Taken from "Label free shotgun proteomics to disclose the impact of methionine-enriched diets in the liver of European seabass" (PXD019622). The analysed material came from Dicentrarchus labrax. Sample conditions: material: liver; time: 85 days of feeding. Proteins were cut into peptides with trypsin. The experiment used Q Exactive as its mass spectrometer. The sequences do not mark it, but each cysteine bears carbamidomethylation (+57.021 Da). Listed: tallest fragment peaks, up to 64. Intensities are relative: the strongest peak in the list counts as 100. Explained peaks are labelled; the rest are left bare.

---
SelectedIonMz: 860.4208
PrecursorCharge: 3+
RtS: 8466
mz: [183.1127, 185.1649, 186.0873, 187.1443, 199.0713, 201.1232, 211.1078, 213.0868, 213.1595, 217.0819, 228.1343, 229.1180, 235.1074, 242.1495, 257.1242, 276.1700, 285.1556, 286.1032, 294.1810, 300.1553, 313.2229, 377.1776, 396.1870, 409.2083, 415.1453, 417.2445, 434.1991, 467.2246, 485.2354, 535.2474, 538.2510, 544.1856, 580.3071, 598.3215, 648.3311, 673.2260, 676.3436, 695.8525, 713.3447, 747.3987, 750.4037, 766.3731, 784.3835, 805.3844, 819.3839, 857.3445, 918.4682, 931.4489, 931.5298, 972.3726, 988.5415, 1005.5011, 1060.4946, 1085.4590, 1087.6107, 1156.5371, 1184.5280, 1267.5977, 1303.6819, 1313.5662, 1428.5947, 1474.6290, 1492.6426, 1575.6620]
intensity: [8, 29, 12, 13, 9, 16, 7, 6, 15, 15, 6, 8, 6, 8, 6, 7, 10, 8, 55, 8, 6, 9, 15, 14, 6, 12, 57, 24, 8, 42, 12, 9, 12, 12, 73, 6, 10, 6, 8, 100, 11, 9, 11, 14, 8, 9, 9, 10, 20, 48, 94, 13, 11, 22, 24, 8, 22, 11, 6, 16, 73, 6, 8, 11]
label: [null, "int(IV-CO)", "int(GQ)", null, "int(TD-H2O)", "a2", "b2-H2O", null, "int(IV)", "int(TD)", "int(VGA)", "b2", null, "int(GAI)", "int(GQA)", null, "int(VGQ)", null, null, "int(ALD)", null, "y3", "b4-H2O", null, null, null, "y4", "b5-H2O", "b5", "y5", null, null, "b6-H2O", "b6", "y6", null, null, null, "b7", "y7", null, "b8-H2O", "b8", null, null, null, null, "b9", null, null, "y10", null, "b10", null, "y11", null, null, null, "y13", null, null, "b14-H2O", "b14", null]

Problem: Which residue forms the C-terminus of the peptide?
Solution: R = arginine.

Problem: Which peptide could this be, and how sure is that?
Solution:
1. EVGQALDAFETDSEVGAIVITGSDR	confident, 99%

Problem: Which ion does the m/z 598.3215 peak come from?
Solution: The peak at m/z 598.3215 is the ion b6, which here means the first 6 residues (EVGQAL), charge 1+.

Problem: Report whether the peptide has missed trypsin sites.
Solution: No missed cleavages.